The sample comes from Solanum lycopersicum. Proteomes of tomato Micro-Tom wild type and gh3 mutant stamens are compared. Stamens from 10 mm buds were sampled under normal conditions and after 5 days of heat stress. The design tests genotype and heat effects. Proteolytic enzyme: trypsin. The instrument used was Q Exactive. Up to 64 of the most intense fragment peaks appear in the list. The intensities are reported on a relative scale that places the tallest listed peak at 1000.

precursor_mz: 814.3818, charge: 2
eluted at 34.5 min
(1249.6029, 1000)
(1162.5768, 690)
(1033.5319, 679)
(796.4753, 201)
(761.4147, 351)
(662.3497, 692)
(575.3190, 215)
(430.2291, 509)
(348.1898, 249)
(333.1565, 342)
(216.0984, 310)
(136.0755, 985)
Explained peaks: y3 +NSK at 348.1898; y5 +NL at 575.3190; y6 +S at 662.3497; y7 +V at 761.4147; y10 +GSQ at 1033.5319; y11 +E at 1162.5768; y12 +S at 1249.6029; b3 +GGT at 216.0984; imm. Y at 136.0755
Candidate: GGTYSEGSQVSNLNSK, 99%
Modified residues: none
Formula: C66H106N20O28
Calculated mass: 1626.7485 Da
Precursor error: +0.3 ppm
Share of listed intensity explained: 83%
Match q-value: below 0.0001
Residues whose order the peaks leave open: G1-T3, G7-Q9, N12-L13, N14-K16